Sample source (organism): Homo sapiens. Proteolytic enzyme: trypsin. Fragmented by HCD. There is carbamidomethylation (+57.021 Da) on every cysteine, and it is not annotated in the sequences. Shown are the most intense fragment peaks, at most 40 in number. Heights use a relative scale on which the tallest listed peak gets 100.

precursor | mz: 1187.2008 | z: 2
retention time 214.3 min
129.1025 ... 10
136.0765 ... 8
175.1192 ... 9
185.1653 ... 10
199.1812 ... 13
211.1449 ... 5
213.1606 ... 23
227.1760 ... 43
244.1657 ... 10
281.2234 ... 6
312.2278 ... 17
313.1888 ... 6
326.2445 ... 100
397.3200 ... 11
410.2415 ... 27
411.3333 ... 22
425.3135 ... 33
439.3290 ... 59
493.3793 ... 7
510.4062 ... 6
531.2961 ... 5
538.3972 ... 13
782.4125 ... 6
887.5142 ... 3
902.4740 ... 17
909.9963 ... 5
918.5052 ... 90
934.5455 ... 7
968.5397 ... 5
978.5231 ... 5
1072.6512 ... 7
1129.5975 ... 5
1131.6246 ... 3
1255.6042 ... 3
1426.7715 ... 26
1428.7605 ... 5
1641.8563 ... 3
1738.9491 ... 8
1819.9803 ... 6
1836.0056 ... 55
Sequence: LIVLVPPSKPTVNIPSSATIGNR
Est. probability: 0.90
Close rivals: n/a
Mods: none; Calculated mass: 2372.3791 Da; Precursor error: +3.3 ppm; Backbone bonds with an ion: 9 of 22; Protein: Junctional adhesion molecule A (F11R, Q9Y624); Protein positions: 126-148; Organism: Homo sapiens; Observed mass: 2372.387 Da
Fragment ions: y1 = 175.1192, internal-IV-CO = 185.1653, a2 = 199.1812, internal-IP = 211.1449, internal-IV = 213.1606, b2 = 227.1760, internal-VLV = 312.2278, internal-PSK = 313.1888, b3 = 326.2445, internal-PPSK = 410.2415, a4 = 411.3333, internal-IVLV = 425.3135, b4 = 439.3290, a5 = 510.4062, b5 = 538.3972, y9 = 902.4740, y18-NH3²⁺ = 909.9963, y18²⁺ = 918.5052, y11 = 1129.5975, y14 = 1426.7715, y17 = 1738.9491, y18 = 1836.0056